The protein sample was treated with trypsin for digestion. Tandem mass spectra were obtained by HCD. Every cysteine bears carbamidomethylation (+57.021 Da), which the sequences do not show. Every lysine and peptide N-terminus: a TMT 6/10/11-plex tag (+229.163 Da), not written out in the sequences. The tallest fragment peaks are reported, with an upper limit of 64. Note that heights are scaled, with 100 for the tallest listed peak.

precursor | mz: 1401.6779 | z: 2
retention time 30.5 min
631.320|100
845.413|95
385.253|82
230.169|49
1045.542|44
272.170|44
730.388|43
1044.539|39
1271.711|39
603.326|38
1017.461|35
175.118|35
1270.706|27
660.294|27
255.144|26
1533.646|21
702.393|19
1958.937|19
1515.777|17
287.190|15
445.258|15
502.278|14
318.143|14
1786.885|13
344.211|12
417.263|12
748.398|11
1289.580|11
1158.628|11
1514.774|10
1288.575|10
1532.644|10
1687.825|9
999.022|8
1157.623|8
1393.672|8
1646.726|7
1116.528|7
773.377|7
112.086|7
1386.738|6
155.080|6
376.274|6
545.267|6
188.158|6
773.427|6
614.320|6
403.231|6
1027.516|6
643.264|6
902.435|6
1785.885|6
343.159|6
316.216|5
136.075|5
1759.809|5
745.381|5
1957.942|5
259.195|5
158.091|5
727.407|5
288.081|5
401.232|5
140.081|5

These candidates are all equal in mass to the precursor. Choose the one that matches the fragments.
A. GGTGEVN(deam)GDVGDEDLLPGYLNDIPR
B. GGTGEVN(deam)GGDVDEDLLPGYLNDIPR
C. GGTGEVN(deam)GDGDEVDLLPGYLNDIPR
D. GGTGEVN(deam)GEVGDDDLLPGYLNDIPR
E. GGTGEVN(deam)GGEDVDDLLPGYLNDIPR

The answer is A. Matching the b and y ions to the spectrum gives 23 for A, 20 for B, 20 for C, 18 for D and 18 for E.

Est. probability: 0.99
Peak identities: 112.086 imm R-NH3; 136.075 imm Y; 155.080 int. PG; 158.091 y1-NH3+; 175.118 y1+; 230.169 tag ion; 255.144 y2-NH3+; 259.195 a1+; 272.170 y2+; 287.190 b1+; 288.081 int. N(deam)GD; 316.216 a2+; 318.143 int. PGY; 343.159 int. LND; 344.211 b2+; 385.253 y3+; 417.263 a3+; 445.258 b3+; 502.278 b4+; 545.267 int. PGYLN; 603.326 a5+; 614.320 y5+; 631.320 b5+; 660.294 int. PGYLND; 702.393 a6+; 727.407 y6+; 730.388 b6+; 845.413 b7+; 902.435 b8+; 1017.461 b9+; 1027.516 y9-NH3+; 1044.539 y9+; 1045.542 y9+ iso1; 1116.528 b10+; 1157.623 y10+; 1158.628 y10+ iso1; 1270.706 y11+; 1271.711 y11+ iso1; 1288.575 b12+; 1289.580 b12+ iso1; 1514.774 y13+; 1515.777 y13+ iso1; 1532.644 b14+; 1785.885 y16+; 1957.942 y18+